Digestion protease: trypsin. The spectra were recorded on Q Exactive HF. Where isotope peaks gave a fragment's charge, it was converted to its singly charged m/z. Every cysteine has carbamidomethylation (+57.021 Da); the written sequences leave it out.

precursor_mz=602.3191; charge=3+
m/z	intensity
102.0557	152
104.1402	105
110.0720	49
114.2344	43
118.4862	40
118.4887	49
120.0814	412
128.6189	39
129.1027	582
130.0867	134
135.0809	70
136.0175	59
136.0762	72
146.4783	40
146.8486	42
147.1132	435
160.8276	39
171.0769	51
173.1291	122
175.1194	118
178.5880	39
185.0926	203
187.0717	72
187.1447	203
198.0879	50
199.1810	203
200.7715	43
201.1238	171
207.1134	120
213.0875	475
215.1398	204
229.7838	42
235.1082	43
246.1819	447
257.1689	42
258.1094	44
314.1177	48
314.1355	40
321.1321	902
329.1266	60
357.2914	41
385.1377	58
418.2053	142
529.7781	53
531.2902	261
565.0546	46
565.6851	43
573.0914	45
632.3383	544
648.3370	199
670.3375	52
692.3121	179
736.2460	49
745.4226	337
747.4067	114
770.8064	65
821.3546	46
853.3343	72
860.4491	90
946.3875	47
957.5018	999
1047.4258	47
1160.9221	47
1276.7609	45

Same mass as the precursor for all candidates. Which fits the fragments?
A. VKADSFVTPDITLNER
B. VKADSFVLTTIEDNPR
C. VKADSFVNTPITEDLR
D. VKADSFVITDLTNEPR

The answer is A, VKADSFVTPDITLNER. Matched b and y ions stand at 10 for A, 4 for B, 4 for C and 4 for D.

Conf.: 99%
Assignments:
175.12: y1
418.21: y3
531.29: y4
632.34: y5
745.42: y6
860.45: y7
957.50: y8
529.78: y9^2+
648.34: b6
747.41: b7
314.14: int. TPD
102.06: imm(E)
120.08: imm(F)